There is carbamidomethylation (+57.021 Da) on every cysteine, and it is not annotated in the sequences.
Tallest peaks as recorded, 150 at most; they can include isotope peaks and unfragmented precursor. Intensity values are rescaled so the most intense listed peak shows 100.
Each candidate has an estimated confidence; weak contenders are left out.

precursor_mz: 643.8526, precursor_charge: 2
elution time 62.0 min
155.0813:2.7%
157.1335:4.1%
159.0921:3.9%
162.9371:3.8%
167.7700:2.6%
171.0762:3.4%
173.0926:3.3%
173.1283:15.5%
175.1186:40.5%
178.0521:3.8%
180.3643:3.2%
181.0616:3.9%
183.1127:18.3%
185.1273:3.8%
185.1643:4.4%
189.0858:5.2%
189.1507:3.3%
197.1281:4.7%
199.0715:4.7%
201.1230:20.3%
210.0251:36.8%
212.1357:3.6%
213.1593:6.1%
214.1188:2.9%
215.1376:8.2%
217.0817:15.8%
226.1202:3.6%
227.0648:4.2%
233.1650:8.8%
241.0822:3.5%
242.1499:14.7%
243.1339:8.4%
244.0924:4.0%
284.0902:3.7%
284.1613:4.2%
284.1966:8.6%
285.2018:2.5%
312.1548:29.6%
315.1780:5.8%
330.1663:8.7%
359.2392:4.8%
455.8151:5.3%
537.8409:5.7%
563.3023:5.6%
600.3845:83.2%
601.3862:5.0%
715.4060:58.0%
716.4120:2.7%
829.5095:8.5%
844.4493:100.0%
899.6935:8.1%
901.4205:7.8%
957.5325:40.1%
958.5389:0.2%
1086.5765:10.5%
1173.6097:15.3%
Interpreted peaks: int(AL-CO) at 157.1335; a2 at 173.1283; y1 at 175.1186; b2-H2O at 183.1127; int(AL) at 185.1273; int(SE-CO) at 189.0858; int(SE-H2O) at 199.0715; b2 at 201.1230; int(EI-CO) at 215.1376; int(SE) at 217.0817; int(GAL) at 242.1499; int(EI) at 243.1339; int(DGA) at 244.0924; b3-H2O at 312.1548; b3 at 330.1663; y3 at 359.2392; y6 at 600.3845; y6 M+1 at 601.3862; y7 at 715.4060; y7 M+1 at 716.4120; y8 at 844.4493; y9 at 957.5325; y9 M+1 at 958.5389; y10 at 1086.5765; y11 at 1173.6097
Possible sequences:
- ISEIEDGALIAR, confident
Mods: none; Backbone bonds with an ion: 8 of 11; Stretches of unproven order: G7-L9, I10-A11

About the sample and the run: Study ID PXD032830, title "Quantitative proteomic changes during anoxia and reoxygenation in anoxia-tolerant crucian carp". For digestion, trypsin was used. MS/MS acquired on Q Exactive.